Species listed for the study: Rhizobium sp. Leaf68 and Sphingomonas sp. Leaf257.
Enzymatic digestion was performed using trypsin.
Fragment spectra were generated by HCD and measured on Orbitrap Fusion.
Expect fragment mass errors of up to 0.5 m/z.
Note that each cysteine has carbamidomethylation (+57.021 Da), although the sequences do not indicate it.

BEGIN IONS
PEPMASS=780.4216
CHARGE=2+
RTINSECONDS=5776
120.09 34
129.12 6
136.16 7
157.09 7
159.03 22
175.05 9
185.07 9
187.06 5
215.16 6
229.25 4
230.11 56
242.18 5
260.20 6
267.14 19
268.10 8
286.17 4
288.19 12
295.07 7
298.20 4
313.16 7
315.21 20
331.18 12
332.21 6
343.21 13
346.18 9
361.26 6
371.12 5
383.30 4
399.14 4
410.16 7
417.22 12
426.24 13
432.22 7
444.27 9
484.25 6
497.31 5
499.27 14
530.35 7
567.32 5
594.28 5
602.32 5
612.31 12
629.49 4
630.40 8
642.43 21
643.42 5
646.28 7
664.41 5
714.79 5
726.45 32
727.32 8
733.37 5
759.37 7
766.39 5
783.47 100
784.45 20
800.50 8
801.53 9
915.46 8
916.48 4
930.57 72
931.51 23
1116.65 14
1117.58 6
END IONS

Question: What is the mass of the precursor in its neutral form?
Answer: 1558.829 Da. Working: subtract the proton mass 1.00728 from the m/z, then multiply by 2.

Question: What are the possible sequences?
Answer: TGAITWFGPVLAGNR
P(correct): 99%

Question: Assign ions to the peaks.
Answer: immonium F at 120.09, y(1)-H2O at 157.09, y(1) at 175.05, b(3) at 230.11, a(4) at 315.21, b(4) at 343.21, y(3) at 346.18, y(4)-H2O at 399.14, y(4) at 417.22, b(5)-H2O at 426.24, b(5) at 444.27, y(5) at 530.35, a(6) at 602.32, b(6)-H2O at 612.31, y(6) at 629.49, b(6) at 630.40, y(7) at 726.45, y(7) M+1 at 727.32, b(7)-H2O at 759.37, y(8)-NH3 at 766.39, y(8) at 783.47, y(8) M+1 at 784.45, y(9) at 930.57, b(9) at 931.51, y(10) at 1116.65, y(10) M+1 at 1117.58

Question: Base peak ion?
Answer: You are looking at y(8) at m/z 783.47, which corresponds to the last 8 residues (GPVLAGNR), charge 1+.

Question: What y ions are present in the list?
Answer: y1, y3, y4, y5, y6, y7, y8, y9 and y10.